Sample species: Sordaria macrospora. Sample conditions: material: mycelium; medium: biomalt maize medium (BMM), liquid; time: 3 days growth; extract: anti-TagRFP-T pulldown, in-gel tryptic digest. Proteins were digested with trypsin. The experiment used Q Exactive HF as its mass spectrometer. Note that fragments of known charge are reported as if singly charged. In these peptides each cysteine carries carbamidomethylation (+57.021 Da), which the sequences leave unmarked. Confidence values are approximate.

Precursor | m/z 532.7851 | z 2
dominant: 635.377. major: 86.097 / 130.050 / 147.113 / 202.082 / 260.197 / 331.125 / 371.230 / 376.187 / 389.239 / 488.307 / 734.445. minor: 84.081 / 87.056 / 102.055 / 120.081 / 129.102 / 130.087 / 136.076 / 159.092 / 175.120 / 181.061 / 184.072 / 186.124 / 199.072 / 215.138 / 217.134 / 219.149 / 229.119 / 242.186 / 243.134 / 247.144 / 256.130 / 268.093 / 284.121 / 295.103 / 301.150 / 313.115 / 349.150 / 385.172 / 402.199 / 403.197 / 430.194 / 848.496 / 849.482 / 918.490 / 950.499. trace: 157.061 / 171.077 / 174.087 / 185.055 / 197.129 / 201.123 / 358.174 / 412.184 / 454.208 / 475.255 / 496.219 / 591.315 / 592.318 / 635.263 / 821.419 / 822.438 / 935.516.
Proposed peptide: (+42.01)-SSNVFVELK
Confidence in the match: 99%
Alternatives: none
Modified residues: acetylation on the N-terminus
Theoretical neutral mass: 1063.5550 Da
Error: +0.6 ppm
Cleavages seen: 7 of 8
Measured neutral mass: 1063.556 Da
Order taken from the database: S2-N3
Annotation: 84.081 is Imm-K-NH3, 86.097 is Imm-L/I, 87.056 is Imm-N, 102.055 is a1, 120.081 is Imm-F, 129.102 is y1-H2O, 130.050 is b1, 130.087 is y1-NH3, 147.113 is y1, 174.087 is int. SN-CO, 184.072 is int. SN-H2O, 199.072 is b2-H2O, 201.123 is int. VE-CO, 202.082 is int. SN, 215.138 is int. EL-CO, 219.149 is int. VF-CO, 229.119 is int. VE, 242.186 is y2-H2O, 243.134 is int. EL, 247.144 is int. VF, 260.197 is y2, 301.150 is int. SNV, 313.115 is b3-H2O, 331.125 is b3, 358.174 is int. FVE-H2O, 371.230 is y3-H2O, 376.187 is int. FVE, 389.239 is y3, 402.199 is a4, 412.184 is b4-H2O, 430.194 is b4, 475.255 is int. VFVE, 488.307 is y4, 635.377 is y5, 734.445 is y6, 918.490 is y8-NH3, 935.516 is y8